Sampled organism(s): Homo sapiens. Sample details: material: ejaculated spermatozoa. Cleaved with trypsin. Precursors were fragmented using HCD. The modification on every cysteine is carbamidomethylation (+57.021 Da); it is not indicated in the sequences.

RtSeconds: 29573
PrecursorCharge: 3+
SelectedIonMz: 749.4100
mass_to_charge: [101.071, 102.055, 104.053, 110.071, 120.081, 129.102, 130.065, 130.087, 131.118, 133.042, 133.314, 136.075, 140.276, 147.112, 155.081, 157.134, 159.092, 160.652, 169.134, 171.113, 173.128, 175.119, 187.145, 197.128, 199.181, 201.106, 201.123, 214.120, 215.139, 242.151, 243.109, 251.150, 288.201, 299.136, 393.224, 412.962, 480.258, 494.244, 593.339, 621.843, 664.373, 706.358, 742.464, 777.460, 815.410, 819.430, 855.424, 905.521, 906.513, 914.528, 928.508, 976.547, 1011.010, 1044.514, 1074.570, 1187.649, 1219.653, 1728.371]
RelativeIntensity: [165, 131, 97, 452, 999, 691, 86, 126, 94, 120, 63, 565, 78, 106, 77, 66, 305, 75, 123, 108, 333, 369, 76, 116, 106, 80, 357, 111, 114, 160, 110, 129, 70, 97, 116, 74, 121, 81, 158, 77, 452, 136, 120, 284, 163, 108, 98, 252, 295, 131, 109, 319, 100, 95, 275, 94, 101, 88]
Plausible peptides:
1. DLKESLEIVNQAQLALSFAR via the M+1 peak	70%
2. DLKESLEIVN[Deamidated]QAQLALSFAR	10%
3. DLKESLEIVNQ[Deamidated]AQLALSFAR	5%
Protein: F-actin-capping protein subunit alpha-3 (CAPZA3, Q96KX2) | Position in protein: 208-227
Identified fragments, taking the likeliest candidate:
m/z 120.08: imm. F
m/z 664.37: y6
m/z 175.12: y1
m/z 201.12: a2
m/z 976.55: y9
m/z 777.46: y7
m/z 905.52: y8
m/z 101.07: imm. Q
m/z 815.41: b7
m/z 593.34: y5
m/z 102.06: imm. E
m/z 480.26: y4
m/z 393.22: y3
m/z 928.51: b8